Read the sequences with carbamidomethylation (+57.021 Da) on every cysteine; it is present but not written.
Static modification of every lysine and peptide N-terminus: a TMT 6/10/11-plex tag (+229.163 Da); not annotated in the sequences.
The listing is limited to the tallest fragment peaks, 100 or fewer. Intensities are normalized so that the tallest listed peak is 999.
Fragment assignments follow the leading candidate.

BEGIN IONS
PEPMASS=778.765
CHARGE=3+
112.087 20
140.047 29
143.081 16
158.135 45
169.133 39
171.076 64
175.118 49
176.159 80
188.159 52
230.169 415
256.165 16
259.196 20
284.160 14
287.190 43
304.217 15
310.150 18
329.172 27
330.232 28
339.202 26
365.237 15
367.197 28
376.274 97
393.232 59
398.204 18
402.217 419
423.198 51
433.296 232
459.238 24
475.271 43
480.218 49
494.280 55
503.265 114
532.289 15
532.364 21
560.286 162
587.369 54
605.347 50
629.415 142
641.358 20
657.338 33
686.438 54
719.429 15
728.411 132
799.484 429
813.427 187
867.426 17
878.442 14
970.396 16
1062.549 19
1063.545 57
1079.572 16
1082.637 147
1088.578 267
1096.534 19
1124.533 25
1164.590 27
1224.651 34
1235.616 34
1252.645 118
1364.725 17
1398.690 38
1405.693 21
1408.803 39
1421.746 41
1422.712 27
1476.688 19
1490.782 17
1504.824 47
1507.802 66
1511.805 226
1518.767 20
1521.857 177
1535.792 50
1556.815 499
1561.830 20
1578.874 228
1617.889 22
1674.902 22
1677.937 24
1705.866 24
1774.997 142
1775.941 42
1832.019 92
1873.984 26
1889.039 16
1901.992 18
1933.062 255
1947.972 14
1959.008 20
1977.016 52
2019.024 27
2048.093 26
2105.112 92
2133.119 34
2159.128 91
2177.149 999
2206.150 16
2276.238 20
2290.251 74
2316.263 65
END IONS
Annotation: y(1) (376.27), y(2) (433.30), y(3) (532.36), y(4) (629.42), y(5) (686.44), y(6) (799.48), y(9) (1082.64), y(12) (1408.80), y(13) (1521.86), y(14) (1578.87), y(15) (1677.94), y(16) (1775.00), y(17) (1832.02), y(18) (1933.06), y(19) (2048.09), b(1) (287.19), b(2) (402.22), b(3) (503.27), b(4) (560.29), b(5) (657.34), b(7) (813.43), b(10) (1096.53), b(11) (1252.65), b(13) (1422.71), b(14) (1535.79), b(16) (1705.87), b(18) (1901.99), b(19) (1959.01), y(13)-NH3 (1504.82), b(11)-NH3 (1235.62), b(13)-NH3 (1405.69), b(14)-NH3 (1518.77), a(1) (259.20), a(3) (475.27), a(4) (532.29), a(11) (1224.65), a(14) (1507.80), a(18) (1873.98), int(GP[Oxidation]-CO) (143.08), int(GP[Oxidation]) (171.08), int(P[Oxidation]GL) (284.16), int(PVGP[Oxidation]) (367.20), R-NH3 immonium (112.09), tag ion (230.17)
Suggested sequence: GDTGPVGP[Oxidation]P[Oxidation]GRP[Oxidation]GLP[Oxidation]GPVGK (moderate, 75%) / something unlisted (very low, 25%)
Observed mass: 2333.273 Da

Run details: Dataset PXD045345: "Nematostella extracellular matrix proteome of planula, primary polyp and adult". Material from Nematostella vectensis was analysed. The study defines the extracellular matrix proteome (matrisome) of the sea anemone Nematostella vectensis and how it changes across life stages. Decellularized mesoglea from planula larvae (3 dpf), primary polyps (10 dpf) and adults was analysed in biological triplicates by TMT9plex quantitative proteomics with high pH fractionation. The sample: material: decellularized mesoglea (extracellular matrix). Peptides were generated by digestion with trypsin. These spectra were measured on Q Exactive.